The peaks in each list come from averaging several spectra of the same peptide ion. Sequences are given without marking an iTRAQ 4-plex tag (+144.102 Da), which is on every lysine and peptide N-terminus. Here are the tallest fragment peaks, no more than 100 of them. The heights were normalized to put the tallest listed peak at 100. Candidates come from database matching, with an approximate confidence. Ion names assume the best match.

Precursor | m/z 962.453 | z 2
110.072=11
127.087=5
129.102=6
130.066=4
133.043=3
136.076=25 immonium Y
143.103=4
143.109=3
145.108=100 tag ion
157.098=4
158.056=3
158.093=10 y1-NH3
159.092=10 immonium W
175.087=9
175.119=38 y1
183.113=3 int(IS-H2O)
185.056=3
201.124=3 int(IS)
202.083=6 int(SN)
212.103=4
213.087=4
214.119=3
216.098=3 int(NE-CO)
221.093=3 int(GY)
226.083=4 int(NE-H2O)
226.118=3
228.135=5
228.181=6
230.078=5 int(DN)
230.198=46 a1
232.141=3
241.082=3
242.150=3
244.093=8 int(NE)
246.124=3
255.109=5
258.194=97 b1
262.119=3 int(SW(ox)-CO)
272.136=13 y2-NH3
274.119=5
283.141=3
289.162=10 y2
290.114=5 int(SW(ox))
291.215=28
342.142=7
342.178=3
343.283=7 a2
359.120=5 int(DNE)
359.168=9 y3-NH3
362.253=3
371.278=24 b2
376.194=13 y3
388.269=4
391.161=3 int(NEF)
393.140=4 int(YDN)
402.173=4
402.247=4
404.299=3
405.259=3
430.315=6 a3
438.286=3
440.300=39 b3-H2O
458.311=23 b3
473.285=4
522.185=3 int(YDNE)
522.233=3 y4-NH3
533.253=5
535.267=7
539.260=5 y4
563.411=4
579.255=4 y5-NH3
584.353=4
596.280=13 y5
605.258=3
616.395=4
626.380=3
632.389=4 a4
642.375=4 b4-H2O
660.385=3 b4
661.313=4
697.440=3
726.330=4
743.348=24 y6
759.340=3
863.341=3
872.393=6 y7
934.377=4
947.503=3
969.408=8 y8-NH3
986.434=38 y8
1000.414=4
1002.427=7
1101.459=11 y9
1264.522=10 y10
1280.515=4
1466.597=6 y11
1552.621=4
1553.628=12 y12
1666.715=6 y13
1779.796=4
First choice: LISW(ox)YDNEFGYSNR (confident)
Mods: oxidation on W4; Chemical formula: C85[13C]3H122N21[15N]O27; Theoretical neutral mass: 1922.8921 Da; Share of listed intensity explained: 74%

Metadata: The biological material was derived from Plasmodium falciparum. MS2 fragmentation method: HCD.